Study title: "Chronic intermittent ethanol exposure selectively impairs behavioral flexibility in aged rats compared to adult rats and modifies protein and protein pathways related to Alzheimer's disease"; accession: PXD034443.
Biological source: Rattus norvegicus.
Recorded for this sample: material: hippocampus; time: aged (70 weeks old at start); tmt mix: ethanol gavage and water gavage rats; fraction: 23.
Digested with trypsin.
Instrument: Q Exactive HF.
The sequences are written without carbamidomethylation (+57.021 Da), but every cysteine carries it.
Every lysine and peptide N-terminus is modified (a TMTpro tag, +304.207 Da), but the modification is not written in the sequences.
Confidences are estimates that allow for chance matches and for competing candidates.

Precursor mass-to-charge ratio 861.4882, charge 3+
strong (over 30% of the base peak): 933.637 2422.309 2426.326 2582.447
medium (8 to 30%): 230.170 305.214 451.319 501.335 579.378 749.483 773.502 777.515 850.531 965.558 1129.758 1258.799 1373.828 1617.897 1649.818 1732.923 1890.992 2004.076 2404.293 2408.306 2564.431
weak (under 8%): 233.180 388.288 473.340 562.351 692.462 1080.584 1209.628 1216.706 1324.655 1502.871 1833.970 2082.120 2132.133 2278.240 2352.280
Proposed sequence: PVKPVEDEDDTGLQK
Confidence in the match: firm
Modified residues: only the fixed ones
Elemental formula: C95[13C]21H191N21[15N]6O37
Calculated mass: 2581.4421 Da
Precursor mass error: +0.3 ppm
Matched intensity: 66%
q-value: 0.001
Neutral mass: 2581.443 Da
Stretches of unproven order: P1-V2, P4-V5
What each peak is: y1 (451.319); y2 (579.378); y3 (692.462); y4 (749.483); y5 (850.531); y6 (965.558); y7 (1080.584); y8 (1209.628); y9 (1324.655); y12 (1649.818); y13 (2082.120); b2 (501.335); b3 (933.637); b5 (1129.758); b6 (1258.799); b7 (1373.828); b8 (1502.871); b9 (1617.897); b10 (1732.923); b11 (1833.970); b12 (1890.992); b13 (2004.076); b14 (2132.133); y2-NH3 (562.351); a2 (473.340); precursor (2582.447); tag ion (305.214)